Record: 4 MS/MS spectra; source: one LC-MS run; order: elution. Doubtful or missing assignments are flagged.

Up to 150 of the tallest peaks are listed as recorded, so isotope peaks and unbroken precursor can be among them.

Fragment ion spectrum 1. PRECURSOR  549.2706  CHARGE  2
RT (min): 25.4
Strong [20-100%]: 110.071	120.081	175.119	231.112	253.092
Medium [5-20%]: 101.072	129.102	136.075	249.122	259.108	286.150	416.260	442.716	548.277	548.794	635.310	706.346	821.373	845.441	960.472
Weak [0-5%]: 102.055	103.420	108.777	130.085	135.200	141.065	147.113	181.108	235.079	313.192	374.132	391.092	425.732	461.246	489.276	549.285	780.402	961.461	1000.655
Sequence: HDTGVGDLQR
ID confidence: 0.75
Competing matches: anything else (prob. 0.25)
Peak annotations:
immonium Q 101.072
immonium H 110.071
y1 175.119
b2-H2O 235.079
b2 253.092
y2-NH3 286.150
y3 416.260
y8 845.441
y9 960.472

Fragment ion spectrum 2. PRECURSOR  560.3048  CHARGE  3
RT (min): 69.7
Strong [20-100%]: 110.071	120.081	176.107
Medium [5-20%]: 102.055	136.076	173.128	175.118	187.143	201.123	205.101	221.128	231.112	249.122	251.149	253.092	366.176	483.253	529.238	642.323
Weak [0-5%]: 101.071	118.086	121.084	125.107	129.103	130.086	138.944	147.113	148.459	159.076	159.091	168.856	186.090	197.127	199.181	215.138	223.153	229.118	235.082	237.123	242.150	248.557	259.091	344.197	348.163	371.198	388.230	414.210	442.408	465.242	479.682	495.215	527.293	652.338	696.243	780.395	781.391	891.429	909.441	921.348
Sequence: SLILTELEQTYNVR
ID confidence: 0.90
Peak annotations:
immonium Q 101.071
immonium E 102.055
immonium Y 136.076
a2 173.128
y1 175.118
b2 201.123
y3 388.230
y5 652.338
y6 780.395
y6+i 781.391
y7-H2O 891.429
y7 909.441

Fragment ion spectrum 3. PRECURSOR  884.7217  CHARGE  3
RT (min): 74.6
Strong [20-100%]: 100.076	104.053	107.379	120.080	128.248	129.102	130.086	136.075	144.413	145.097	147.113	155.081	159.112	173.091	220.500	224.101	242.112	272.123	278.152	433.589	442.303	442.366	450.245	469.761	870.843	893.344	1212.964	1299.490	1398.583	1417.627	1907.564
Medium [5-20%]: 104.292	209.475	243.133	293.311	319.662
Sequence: no confident match

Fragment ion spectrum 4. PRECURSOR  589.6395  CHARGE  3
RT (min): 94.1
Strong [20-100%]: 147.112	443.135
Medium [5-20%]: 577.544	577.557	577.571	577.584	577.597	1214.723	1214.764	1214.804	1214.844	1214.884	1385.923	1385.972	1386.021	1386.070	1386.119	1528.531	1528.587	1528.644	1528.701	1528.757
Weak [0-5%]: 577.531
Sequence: none found

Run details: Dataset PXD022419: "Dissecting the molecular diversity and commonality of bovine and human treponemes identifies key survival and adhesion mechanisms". Proteins were proteolysed with trypsin. The mass spectrometer was Q Exactive.